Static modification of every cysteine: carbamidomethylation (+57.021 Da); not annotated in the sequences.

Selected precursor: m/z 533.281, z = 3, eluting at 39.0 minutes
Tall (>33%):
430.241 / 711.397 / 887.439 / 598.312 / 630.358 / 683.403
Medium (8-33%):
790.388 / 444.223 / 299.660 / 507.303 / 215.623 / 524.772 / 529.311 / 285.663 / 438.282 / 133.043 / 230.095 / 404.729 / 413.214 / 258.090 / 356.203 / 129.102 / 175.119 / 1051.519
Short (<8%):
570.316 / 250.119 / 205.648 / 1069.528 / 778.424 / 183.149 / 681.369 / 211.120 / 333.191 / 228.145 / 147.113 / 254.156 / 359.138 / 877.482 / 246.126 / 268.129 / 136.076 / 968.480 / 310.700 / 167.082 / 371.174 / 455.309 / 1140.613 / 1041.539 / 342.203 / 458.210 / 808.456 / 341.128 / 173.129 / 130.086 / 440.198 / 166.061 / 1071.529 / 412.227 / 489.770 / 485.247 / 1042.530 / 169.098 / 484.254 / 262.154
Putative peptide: ARPICLPCTVPASR
ID confidence: 99%
Mods: only the fixed ones | Monoisotopic mass: 1596.8229 Da | Share of listed intensity explained: 79% | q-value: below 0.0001 | Taxon: Dicentrarchus labrax | Stretches of unproven order: A1-R2, P3-I4
Fragment assignments:
m/z 133.04: immonium C(cam)
m/z 169.10: internal PA
m/z 175.12: y1
m/z 211.12: b2-NH3
m/z 215.62: y4(2+)
m/z 228.15: b2
m/z 230.10: internal PC-CO
m/z 258.09: internal PC
m/z 262.15: y2
m/z 299.66: b5(2+)
m/z 333.19: y3
m/z 341.13: internal PCT-H2O
m/z 356.20: b6(2+)
m/z 359.14: internal PCT
m/z 371.17: internal PIC
m/z 404.73: b7(2+)
m/z 412.23: y4-H2O
m/z 413.21: y4-NH3
m/z 430.24: y4
m/z 438.28: b4
m/z 444.22: y8(2+)
m/z 458.21: internal PCTV
m/z 529.31: y5
m/z 570.32: a5
m/z 598.31: b5
m/z 630.36: y6
m/z 683.40: a6
m/z 711.40: b6
m/z 790.39: y7
m/z 808.46: b7
m/z 887.44: y8
m/z 968.48: b8
m/z 1041.54: a9
m/z 1051.52: b9-H2O
m/z 1069.53: b9

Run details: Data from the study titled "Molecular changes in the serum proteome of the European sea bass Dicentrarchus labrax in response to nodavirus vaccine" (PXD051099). Sample origin: Dicentrarchus labrax. Conditions of this sample: material: blood serum. The protease used was trypsin. The peptides were measured on Orbitrap Exploris 480.